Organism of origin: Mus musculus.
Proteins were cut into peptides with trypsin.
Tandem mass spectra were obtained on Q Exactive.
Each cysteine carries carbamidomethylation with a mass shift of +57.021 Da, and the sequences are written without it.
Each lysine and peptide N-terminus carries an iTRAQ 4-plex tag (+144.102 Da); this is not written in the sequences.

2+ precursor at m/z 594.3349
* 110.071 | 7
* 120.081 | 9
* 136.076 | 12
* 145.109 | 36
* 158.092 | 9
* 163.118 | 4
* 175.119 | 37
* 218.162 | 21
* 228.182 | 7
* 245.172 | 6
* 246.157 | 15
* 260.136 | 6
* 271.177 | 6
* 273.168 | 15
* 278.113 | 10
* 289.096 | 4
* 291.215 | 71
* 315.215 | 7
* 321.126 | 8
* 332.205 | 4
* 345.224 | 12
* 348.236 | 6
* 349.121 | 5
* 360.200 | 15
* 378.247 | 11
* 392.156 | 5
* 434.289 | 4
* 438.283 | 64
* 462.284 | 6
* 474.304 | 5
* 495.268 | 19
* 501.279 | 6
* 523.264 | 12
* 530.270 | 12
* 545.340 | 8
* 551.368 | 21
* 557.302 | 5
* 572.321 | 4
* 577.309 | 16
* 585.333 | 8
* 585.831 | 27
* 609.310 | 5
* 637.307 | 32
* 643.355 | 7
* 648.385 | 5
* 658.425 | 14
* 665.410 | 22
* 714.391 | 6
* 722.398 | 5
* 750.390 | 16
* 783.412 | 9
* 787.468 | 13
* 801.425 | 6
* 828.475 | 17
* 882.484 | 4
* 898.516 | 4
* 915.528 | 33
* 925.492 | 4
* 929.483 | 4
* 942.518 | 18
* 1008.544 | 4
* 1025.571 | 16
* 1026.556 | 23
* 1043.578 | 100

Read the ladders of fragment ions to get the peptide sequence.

Precursor m/z = 594.3349, charge = 2+, neutral mass = 1186.655 Da.

y ladder as read from the C-terminus, with water plus a proton (19.018) as the base:
y1 291.215: +272.197 = K(+144.10)
y2 438.283: +147.068 = F
y3 551.368: +113.085 = L/I
y4 665.410: +114.042 = N
y5 828.475: +163.065 = Y
y6 942.518: +114.043 = N
Gap from the last y ion to MH+: 245.14 = T with the terminal +144.10

b ladder (N-terminus first), start = proton (1.007):
b1 246.157: +245.150 = T with the terminal +144.10
b2 360.200: +114.043 = N
b3 523.264: +163.064 = Y
b4 637.307: +114.043 = N
b5 750.390: +113.083 = L/I
Step from the final b ion to the whole peptide (MH+ - H2O): 419.26 = a gap that could be F + K(+144.10)

Record: peptide TNYNLFK, matched; mass 1186.659 Da, calculated. Telling L from I takes more than these masses.

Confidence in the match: 0.99
Marked peaks: 291.215 -> y1 | 438.283 -> y2 | 145.109 -> intact tag | 637.307 -> b4 | 665.410 -> y4 | 218.162 -> a1 | 551.368 -> y3 | 495.268 -> a3 | 942.518 -> y6 | 828.475 -> y5 | 750.390 -> b5 | 246.157 -> b1 | 360.200 -> b2 | 136.076 -> immonium Y | 523.264 -> b3 | 278.113 -> int(NY) | 120.081 -> immonium F | 585.333 -> p-H2O++ | 722.398 -> a5 | 392.156 -> int(NYN) | 648.385 -> y4-NH3 | 609.310 -> a4 | 925.492 -> y6-NH3 | 332.205 -> a2